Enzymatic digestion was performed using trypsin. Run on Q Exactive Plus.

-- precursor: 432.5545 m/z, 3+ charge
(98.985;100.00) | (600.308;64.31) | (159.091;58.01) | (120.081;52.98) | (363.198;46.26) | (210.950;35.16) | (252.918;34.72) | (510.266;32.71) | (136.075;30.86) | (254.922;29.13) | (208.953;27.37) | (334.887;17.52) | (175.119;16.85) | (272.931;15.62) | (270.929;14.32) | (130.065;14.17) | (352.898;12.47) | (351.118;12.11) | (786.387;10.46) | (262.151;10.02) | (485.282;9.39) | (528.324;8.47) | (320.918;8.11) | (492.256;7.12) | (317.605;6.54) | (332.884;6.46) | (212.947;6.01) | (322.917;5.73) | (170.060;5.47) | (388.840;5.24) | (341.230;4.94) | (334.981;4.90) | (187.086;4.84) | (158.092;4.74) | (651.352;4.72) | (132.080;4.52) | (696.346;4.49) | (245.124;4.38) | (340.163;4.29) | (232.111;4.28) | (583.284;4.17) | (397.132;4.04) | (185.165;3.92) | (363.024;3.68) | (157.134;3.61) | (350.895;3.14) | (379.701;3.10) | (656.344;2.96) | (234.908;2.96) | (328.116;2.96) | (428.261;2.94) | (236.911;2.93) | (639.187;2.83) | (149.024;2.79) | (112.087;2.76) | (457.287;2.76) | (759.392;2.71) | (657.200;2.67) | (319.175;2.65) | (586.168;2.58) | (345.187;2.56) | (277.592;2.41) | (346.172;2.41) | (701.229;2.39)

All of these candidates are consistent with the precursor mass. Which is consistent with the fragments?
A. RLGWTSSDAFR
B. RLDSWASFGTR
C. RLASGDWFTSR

C.

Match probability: 0.99
Matched peaks: 112.087: R-NH3 immonium; 120.081: F immonium; 158.092: y1-NH3; 159.091: W immonium; 175.119: y1; 245.124: y2-NH3; 262.151: y2; 340.163: y5-NH3^2+; 341.230: b3; 345.187: y3-H2O; 346.172: y3-NH3; 363.198: y3; 428.261: b4; 457.287: a5; 485.282: b5; 492.256: y4-H2O; 510.266: y4; 583.284: b6-NH3; 600.308: b6; 696.346: y5; 786.387: b7